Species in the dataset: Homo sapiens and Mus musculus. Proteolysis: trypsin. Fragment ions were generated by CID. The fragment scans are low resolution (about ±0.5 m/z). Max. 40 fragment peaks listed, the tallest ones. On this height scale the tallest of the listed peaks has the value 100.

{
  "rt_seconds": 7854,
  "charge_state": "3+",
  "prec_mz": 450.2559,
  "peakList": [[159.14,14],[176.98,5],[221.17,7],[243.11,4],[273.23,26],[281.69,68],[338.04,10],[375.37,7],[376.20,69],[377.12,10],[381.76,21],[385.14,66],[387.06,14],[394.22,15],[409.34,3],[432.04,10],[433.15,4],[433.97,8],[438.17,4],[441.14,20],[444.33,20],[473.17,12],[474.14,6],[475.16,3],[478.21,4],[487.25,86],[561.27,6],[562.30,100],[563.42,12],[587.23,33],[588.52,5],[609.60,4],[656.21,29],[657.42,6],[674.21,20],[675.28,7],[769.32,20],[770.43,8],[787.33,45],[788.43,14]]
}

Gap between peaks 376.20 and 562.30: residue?
That is a gap of 186.10, so it matches tryptophan (W) (residue mass 186.08).

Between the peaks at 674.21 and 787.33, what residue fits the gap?
Here the gap is 113.12, a match for leucine or isoleucine (L/I) with its residue mass of 113.08.

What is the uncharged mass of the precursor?
1347.746 Da, i.e. (m/z − 1.00728) × 3.

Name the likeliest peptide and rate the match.
MNEVISLWK[+229.1629]
Estimated confidence: secure, 99%

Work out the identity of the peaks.
376.20 y1, 562.30 y2, 281.69 y2++, 381.76 y4++, 438.17 y5++, 609.60 y8++, 587.23 b5, 674.21 b6, 787.33 b7, 394.22 b7++, 487.25 b8++, 656.21 b6-H2O, 769.32 b7-H2O, 385.14 b7-H2O++, 478.21 b8-H2O++, 338.04 b6++ or y3++, 444.33 precursor-H2O+++, 159.14 immonium W, 377.12 y1 13C, 563.42 y2 13C, 770.43 b7-H2O 13C, 788.43 b7 13C